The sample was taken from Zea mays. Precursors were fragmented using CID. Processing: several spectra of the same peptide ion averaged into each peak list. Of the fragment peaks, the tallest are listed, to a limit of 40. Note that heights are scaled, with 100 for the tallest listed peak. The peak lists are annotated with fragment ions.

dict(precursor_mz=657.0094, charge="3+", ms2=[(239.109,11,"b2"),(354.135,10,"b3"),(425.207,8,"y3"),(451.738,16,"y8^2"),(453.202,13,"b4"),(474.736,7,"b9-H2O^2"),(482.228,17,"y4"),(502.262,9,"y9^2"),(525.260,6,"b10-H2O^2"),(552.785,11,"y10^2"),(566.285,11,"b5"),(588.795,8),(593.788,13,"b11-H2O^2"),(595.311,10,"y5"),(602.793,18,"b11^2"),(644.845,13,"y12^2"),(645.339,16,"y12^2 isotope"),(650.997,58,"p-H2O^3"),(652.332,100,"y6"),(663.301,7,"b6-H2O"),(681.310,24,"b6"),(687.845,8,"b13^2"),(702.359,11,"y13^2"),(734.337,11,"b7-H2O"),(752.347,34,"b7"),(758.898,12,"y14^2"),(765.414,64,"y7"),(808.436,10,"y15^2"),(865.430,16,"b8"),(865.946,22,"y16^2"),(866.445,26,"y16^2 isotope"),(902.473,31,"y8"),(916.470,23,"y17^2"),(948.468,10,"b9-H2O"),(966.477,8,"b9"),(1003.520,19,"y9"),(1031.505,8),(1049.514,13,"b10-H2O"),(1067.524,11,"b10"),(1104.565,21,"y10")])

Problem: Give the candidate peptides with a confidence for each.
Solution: HTDVIDAITTHLGIGSYR, 99%